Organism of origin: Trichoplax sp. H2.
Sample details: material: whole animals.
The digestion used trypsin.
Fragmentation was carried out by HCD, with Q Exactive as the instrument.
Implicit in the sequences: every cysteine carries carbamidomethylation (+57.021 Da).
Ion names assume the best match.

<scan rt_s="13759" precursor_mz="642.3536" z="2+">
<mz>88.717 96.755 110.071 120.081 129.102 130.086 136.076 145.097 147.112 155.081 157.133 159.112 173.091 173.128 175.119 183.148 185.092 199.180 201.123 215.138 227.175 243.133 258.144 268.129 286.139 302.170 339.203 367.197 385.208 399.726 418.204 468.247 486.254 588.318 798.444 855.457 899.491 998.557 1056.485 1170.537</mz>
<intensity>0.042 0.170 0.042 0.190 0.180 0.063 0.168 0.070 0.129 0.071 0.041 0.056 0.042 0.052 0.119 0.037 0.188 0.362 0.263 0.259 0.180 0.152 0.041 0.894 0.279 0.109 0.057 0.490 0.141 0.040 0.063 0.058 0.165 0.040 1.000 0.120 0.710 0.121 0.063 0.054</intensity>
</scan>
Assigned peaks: 175.119 y1; 418.204 y4; 798.444 y8; 399.726 y8^2; 899.491 y9; 998.557 y10; 185.092 b2; 286.139 b3; 385.208 b4; 486.254 b5; 268.129 b3-18; 367.197 b4-18; 468.247 b5-18; 258.144 a3; 145.097 AT-28 internal; 155.081 AT-18 internal; 173.091 AT internal; 173.128 TV-28 internal; 201.123 TV internal; 302.170 TVT internal
Matches:
- (+42.01)-AATVTPLAVGGER, probability 99%
Theoretical neutral mass: 1282.6881 Da; Error: +3.5 ppm; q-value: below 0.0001; Protein: T-complex protein 1 subunit alpha (TRIADDRAFT_63350, B3S2A0); Protein positions: 2-14; Neutral mass: 1282.693 Da; Order taken from the database: A1-A2, P6-V9, G10-E12